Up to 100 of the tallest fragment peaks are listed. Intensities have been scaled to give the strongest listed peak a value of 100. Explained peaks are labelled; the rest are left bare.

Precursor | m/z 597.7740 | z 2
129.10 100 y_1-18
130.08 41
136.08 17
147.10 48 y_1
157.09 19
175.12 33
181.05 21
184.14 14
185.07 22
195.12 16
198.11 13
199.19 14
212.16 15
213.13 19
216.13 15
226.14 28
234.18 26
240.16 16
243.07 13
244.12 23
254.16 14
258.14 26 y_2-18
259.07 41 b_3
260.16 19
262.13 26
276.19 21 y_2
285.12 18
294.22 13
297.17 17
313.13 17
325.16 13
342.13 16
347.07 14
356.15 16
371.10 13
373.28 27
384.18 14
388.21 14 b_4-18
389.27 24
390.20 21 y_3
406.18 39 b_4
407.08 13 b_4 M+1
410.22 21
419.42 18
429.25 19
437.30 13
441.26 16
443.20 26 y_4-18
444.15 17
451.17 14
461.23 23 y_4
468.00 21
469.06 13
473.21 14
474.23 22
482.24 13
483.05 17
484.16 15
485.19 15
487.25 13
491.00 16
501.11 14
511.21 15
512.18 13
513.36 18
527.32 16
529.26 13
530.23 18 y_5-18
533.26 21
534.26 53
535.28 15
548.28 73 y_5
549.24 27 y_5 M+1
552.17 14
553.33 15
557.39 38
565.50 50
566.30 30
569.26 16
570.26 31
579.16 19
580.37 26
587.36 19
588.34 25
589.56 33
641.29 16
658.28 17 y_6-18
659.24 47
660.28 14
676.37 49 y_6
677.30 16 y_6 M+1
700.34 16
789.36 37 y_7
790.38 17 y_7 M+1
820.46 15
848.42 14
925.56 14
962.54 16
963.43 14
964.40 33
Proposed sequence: SGNM[Oxidation]IQSANEK
Assignment confidence: confident
Competing matches: -
PTMs: oxidation on M4
Calculated mass: 1193.5347 Da
Mass error: -1.0 ppm
Intensity explained: 28%
Bonds covered: 8 of 10
Taxon: Mus musculus
Precursor neutral mass: 1193.533 Da
Residues whose order the peaks leave open: S1-N3

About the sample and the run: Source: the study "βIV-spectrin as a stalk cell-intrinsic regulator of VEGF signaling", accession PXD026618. Sample species: Mus musculus. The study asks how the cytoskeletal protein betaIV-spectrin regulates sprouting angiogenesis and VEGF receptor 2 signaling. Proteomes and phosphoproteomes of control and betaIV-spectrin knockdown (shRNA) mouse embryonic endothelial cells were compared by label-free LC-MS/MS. Sample conditions: material: endothelial cells. Source instrument: Orbitrap Fusion Lumos. The fragment scans are low resolution (about ±0.5 m/z).